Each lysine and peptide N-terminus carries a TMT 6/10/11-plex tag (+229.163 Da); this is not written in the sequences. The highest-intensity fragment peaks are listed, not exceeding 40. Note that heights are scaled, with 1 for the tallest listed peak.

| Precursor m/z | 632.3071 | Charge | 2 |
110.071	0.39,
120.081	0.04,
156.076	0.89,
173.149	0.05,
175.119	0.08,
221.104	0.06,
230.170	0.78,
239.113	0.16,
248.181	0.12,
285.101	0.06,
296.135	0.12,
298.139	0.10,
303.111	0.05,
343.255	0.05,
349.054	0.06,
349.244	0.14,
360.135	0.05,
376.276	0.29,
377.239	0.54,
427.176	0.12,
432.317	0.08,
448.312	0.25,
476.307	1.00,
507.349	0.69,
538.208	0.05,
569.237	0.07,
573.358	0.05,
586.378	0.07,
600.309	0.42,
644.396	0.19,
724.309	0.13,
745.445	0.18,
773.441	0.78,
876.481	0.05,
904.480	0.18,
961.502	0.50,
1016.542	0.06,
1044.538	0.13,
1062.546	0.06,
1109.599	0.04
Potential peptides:
1. FVPAEMGM[Oxidation]H: very high, 99%
Mods: oxidation on M8
Formula: C53[13C]4H87N12[15N]O15S2
Theoretical neutral mass: 1262.5991 Da
Mass error: +0.5 ppm
Explained intensity: 80%
Cleavage: one end was not made by the enzyme
Peaks accounted for:
156.076,y1
303.111,y2
360.135,y3
377.239,b1
476.307,b2
573.358,b3
644.396,b4
773.441,b5
904.480,b6
961.502,b7
239.113,y2-CH4SO
285.101,y2-H2O
296.135,y3-CH4SO
427.176,y4-CH4SO
724.309,y7-CH4SO
1044.538,b8-CH4SO
349.244,a1
448.312,a2
745.445,a5
876.481,a6
600.309,parent-CH4SO++
298.139,PAE internal
110.071,Imm-H
120.081,Imm-F
230.170,intact tag

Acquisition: The sample was taken from Canis lupus familiaris. The sample: strain: MDCK-II. Digestion was done with trypsin. Data were collected on Orbitrap Fusion Lumos.